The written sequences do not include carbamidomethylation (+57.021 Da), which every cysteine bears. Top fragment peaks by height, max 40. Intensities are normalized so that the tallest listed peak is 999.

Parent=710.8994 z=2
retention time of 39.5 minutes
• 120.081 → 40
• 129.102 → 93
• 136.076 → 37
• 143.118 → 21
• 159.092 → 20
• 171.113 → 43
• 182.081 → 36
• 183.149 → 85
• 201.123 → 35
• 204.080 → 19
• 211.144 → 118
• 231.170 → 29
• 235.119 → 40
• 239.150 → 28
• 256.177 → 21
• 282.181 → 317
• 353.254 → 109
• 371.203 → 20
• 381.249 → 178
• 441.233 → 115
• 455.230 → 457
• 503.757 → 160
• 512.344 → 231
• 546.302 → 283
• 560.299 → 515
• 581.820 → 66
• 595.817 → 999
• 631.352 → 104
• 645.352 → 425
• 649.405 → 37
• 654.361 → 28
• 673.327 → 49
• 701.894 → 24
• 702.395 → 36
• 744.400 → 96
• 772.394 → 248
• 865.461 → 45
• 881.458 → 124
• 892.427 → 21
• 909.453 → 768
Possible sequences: {"VRDSSQVHPLAVL": "99%"}
Molecular formula: C62H105N19O19 | Monoisotopic mass: 1419.7834 Da | Bond coverage: 9 of 12 | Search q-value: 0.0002 | From protein: ATP-dependent RNA helicase DHX30 (DHX30, Q7L2E3) | Taxon: Homo sapiens | Order not fixed by the main ion series: V1-R2, S4-Q6
Peak annotations: int AV-CO 143.118; int AV 171.113; int PL-CO 183.149; int PL 211.144; y2 231.170; int HP 235.119; b2-NH3 239.150; b2 256.177; int PLA 282.181; b3 371.203; int PLAV 381.249; b8++ 455.230; b9++ 503.757; y5 512.344; b10++ 560.299; b11++ 595.817; b12++ 645.352; y6 649.405; b6 673.327; parent-H2O++ 701.894; parent-H2O++ isotope 702.395; a7 744.400; b7 772.394; a8 881.458; b8-NH3 892.427; b8 909.453

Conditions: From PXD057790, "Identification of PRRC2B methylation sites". organism=Homo sapiens. Sample details: strain: HEK 293T; extract: chymotrypsin digest. The peptides result from digestion with chymotrypsin. Instrument: Q Exactive, HCD.